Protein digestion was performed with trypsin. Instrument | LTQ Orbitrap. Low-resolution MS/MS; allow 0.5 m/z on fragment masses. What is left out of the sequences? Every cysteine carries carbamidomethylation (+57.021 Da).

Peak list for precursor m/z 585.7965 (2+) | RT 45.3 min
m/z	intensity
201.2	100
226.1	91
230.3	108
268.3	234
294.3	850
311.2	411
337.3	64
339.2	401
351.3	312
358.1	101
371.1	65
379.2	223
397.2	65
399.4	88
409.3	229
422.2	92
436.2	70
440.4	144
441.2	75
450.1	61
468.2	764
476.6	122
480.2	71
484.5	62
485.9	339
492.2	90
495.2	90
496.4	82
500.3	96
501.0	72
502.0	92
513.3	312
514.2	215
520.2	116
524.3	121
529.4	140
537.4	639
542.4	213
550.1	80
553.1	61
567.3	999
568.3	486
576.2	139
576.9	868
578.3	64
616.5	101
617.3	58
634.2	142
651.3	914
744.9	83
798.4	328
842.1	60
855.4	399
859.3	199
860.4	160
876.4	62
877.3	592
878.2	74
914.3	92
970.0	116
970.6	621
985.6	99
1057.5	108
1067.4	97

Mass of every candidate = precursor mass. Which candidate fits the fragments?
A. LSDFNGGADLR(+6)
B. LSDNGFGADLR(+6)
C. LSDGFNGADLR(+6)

Which one? C, LSDGFNGADLR(+6).

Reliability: confident, 99%
Fragment assignments: b2 201.2; y2 294.3; y3 409.3; y4 480.2; y9²⁺ 485.9; b5 520.2; y10²⁺ 529.4; y5 537.4; prec-H2O²⁺ 576.9; b6 634.2; y6 651.3; y7 798.4; y8 855.4; b9-H2O 859.3; b9 877.3; b9+i 878.2; y9 970.6; y10 1057.5